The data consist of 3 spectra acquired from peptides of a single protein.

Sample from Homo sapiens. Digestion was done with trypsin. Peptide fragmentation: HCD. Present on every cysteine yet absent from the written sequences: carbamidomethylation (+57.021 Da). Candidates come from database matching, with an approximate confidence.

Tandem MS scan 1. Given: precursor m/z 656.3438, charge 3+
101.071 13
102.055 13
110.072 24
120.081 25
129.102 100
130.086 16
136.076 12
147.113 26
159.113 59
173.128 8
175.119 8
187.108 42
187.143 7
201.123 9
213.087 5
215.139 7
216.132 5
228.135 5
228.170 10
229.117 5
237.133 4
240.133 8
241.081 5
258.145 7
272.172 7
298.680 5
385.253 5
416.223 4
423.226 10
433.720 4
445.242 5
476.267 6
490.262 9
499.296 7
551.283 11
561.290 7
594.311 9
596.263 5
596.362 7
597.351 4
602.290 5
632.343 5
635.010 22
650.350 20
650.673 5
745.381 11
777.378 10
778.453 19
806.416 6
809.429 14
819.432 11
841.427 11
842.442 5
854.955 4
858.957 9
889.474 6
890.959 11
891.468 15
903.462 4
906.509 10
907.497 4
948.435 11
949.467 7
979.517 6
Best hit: SVVKM[Oxidation]EEELQKVQFEK
Chance of being right: 99%
Peak identities: 101.071 is Q immonium, 102.055 is E immonium, 120.081 is F immonium, 129.102 is y1-H2O+, 130.086 is y1-NH3+, 147.113 is y1+, 159.113 is a2+, 187.108 is b2+, 228.135 is internal VQ, 228.170 is internal VK, 258.145 is y2-H2O+, 423.226 is y3+, 445.242 is y7-NH3++, 551.283 is y4+, 561.290 is y13+++, 594.311 is y14+++, 632.343 is y5-H2O+, 635.010 is prec-CH4SO+++, 650.350 is y5+, 650.673 is prec-NH3+++, 745.381 is y12-CH4SO++, 777.378 is y12++, 778.453 is y6+, 809.429 is y13-CH4SO++, 841.427 is y13++, 858.957 is y14-CH4SO++, 889.474 is y7-NH3+, 890.959 is y14++, 891.468 is y14++ iso1, 906.509 is y7+, 948.435 is b8+

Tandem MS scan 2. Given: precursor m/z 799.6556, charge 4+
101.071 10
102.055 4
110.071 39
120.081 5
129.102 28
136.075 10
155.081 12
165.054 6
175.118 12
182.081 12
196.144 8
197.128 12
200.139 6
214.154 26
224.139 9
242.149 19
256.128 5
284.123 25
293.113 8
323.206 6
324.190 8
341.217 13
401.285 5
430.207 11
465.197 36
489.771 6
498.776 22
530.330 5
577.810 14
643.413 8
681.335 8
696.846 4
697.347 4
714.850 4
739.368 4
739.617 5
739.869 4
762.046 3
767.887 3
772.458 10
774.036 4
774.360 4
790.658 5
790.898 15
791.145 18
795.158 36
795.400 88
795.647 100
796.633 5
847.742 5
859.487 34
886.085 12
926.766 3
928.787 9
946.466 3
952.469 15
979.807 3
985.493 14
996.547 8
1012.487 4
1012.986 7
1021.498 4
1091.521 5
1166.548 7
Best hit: QLVAKDQEIEMRENELDSAHSEIELLR
Chance of being right: 99%
Peak identities: 101.071 is a1+, 102.055 is E immonium, 110.071 is H immonium, 175.118 is y1+, 200.139 is internal AK, 214.154 is a2+, 224.139 is b2-H2O+, 242.149 is b2+, 323.206 is b3-H2O+, 324.190 is b3-NH3+, 341.217 is b3+, 401.285 is y3+, 489.771 is y8-H2O++, 498.776 is y8++, 530.330 is y4+, 577.810 is b10++, 643.413 is y5+, 681.335 is b17+++, 739.368 is y25++++, 739.617 is y25++++ iso1, 739.869 is y25++++ iso2, 762.046 is y19+++, 772.458 is y6+, 795.158 is prec-H2O++++, 795.400 is prec-NH3++++, 795.647 is prec-NH3++++ iso1, 847.742 is y21+++, 859.487 is y7+, 886.085 is y22+++, 928.787 is y23+++, 952.469 is y24+++, 985.493 is y25+++, 996.547 is y8+, 1012.487 is b17-H2O++, 1012.986 is b17-NH3++, 1021.498 is b17++, 1091.521 is b19-H2O++

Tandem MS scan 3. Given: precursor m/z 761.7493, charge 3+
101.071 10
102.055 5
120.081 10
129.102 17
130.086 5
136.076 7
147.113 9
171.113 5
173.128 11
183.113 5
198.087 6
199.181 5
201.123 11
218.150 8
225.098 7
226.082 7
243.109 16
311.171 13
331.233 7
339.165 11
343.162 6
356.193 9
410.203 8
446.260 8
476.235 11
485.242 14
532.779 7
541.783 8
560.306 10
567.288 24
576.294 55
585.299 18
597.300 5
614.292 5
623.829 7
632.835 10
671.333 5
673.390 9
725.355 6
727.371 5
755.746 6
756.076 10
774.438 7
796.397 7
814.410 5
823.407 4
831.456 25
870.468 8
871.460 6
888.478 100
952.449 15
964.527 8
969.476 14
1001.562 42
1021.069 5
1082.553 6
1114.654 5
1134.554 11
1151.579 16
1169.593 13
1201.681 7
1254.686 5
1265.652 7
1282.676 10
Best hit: QNIAQREEISILGGTLNDLAK
Chance of being right: 99%
Peak identities: 101.071 is a1+, 102.055 is E immonium, 129.102 is y1-H2O+, 130.086 is y1-NH3+, 147.113 is y1+, 171.113 is internal LG, 201.123 is y2-NH3+, 218.150 is y2+, 225.098 is b2-H2O+, 226.082 is b2-NH3+, 243.109 is b2+, 331.233 is y3+, 339.165 is b3-NH3+, 343.162 is internal LND, 356.193 is b3+, 410.203 is b4-NH3+, 446.260 is y4+, 476.235 is b8-H2O++, 485.242 is b8++, 532.779 is b9-H2O++, 541.783 is b9++, 560.306 is y5+, 576.294 is b10-H2O++, 585.299 is b10++, 632.835 is b11-H2O++, 673.390 is y6+, 755.746 is prec-H2O+++, 756.076 is prec-NH3+++, 774.438 is y7+, 823.407 is b7-NH3+, 831.456 is y8+, 870.468 is y9-H2O+, 871.460 is y9-NH3+, 888.478 is y9+, 952.449 is b8-NH3+, 964.527 is y18++, 969.476 is b8+, 1001.562 is y10+, 1021.069 is y19++, 1082.553 is b9+, 1114.654 is y11+, 1151.579 is b10-H2O+, 1169.593 is b10+, 1201.681 is y12+, 1254.686 is a11+, 1265.652 is b11-NH3+, 1282.676 is b11+

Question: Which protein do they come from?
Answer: Testis-specific gene 10 protein (TSGA10, Q9BZW7).

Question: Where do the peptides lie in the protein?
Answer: QNIAQREEISILGGTLNDLAK (248-268), SVVKMEEELQKVQFEK (486-501), QLVAKDQEIEMRENELDSAHSEIELLR (528-554).

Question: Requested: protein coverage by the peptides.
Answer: 9% coverage, from 64 of 698 residues.